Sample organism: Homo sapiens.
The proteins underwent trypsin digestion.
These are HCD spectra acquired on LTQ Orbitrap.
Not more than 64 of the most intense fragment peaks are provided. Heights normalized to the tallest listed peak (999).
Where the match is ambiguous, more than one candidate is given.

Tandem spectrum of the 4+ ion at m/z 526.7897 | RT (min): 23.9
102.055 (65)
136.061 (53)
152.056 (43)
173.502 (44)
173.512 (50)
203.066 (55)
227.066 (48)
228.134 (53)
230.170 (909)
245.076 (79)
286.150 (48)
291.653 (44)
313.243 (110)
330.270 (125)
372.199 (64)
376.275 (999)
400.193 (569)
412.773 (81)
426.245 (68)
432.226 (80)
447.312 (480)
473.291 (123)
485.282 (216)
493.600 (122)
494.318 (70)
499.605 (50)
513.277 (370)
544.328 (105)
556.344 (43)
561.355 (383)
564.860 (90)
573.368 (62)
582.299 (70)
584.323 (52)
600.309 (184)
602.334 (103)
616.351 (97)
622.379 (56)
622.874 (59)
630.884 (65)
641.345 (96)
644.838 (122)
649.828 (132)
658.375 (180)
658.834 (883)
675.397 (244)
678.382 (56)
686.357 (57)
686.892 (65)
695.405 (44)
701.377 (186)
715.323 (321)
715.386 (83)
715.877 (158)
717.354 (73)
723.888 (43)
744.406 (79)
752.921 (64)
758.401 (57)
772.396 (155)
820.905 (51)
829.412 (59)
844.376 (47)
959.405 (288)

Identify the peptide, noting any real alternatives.
RENLSDEDK(+229.16)LNNAK(+229.16) (0.99)

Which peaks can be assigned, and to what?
{"y1": 376.275, "y2": 447.312, "y3": 561.355, "y4": 675.397, "y6++": 573.368, "y7++": 630.884, "y8++": 695.405, "y9++": 752.921, "b2": 286.150, "b3": 400.193, "b4": 513.277, "b5": 600.309, "b7": 844.376, "b8": 959.405, "b9++": 658.834, "b11++": 772.396, "b12++": 829.412, "y3-NH3": 544.328, "y4-NH3": 658.375, "y6-NH3++": 564.860, "y7-NH3++": 622.379, "y8-NH3++": 686.892, "y9-NH3++": 744.406, "b5-H2O": 582.299, "b5-H2O++": 291.653, "b9-H2O++": 649.828, "b12-NH3++": 820.905, "a3": 372.199, "a4": 485.282, "int SD": 203.066, "int DE-H2O": 227.066, "int NL": 228.134, "int DE": 245.076, "int DK(+229.16)": 473.291, "int EDK(+229.16)-H2O": 584.323, "int EDK(+229.16)": 602.334, "imm(E)": 102.055, "cleaved tag": 230.170}